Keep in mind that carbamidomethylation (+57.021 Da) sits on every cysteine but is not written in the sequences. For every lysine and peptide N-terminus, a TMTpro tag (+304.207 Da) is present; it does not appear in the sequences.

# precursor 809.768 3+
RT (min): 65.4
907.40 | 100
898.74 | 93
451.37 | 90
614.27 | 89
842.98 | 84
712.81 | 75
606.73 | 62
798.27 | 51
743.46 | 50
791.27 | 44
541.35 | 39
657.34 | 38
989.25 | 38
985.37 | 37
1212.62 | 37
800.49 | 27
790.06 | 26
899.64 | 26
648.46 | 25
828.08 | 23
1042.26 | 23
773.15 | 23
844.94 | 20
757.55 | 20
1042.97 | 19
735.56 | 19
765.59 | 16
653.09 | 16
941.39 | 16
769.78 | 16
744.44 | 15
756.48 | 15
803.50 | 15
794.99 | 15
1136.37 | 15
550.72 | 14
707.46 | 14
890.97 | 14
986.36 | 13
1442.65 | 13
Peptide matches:
- ATSYTITGLTENQEYK, 0.99
Modifications: only the fixed ones
Formula: C95[13C]14H173N21[15N]4O36
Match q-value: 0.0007
Species: Homo sapiens
Stretches of unproven order: A1-T5, N12-Q13
Labelled peaks: 451.37 (y1), 614.27 (y2), 743.46 (y3), 985.37 (y5), 800.49 (y11++), 941.39 (b6), 1042.26 (b7), 550.72 (b8++), 1212.62 (b9), 606.73 (b9++), 657.34 (b10++), 1442.65 (b11), 842.98 (b13++), 907.40 (b14++), 989.25 (b15++), 541.35 (b8-H2O++), 648.46 (b10-H2O++), 712.81 (b11-H2O++), 769.78 (b12-H2O++), 744.44 (y3 isotope), 986.36 (y5 isotope)

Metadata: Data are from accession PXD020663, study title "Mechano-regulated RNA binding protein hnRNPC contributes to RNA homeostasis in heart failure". Sample species: Homo sapiens. The study asks how extracellular matrix remodelling in heart failure changes the RNA-binding protein hnRNPC, its localisation to the sarcomeric Z-disk, and alternative splicing. The proteomics part uses hnRNPC immunoprecipitation and TMT-labelled quantitative proteomics. Proteolytic enzyme: trypsin. Acquisition: CID on Orbitrap Fusion Lumos. Fragment masses are of low resolution, good to about 0.5 m/z.